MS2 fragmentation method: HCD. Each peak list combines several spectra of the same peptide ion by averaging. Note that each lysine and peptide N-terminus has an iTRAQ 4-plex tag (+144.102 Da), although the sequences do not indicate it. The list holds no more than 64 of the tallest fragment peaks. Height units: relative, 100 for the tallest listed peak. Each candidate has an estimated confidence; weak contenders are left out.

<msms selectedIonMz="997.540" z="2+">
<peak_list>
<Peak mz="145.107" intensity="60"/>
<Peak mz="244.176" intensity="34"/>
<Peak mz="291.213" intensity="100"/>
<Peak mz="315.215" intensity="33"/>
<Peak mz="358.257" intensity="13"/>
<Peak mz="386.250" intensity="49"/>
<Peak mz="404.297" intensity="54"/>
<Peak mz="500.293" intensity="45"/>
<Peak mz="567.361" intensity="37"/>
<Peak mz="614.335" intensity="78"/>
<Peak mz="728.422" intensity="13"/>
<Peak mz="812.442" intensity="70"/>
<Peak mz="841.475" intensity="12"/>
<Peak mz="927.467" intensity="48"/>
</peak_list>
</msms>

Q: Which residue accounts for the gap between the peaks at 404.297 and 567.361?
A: The observed gap, 163.064, agrees with the residue mass of tyrosine (Y), 163.063.

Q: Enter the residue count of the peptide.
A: 15 residues in total.

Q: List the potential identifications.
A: {"VAANNINNLNNMYLK": "confident, 99%"}

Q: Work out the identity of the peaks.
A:
145.107 tag ion
244.176 b1
291.213 y1
315.215 b2
358.257 a3
386.250 b3
404.297 y2
500.293 b4
567.361 y3
614.335 b5
812.442 y5

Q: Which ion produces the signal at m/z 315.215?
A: Ion: b2. m/z: 315.215. Corresponds to the first 2 residues (VA), charge 1+.

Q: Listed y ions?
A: y1, y2, y3 and y5.

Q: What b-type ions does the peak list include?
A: b1, b2, b3, b4 and b5.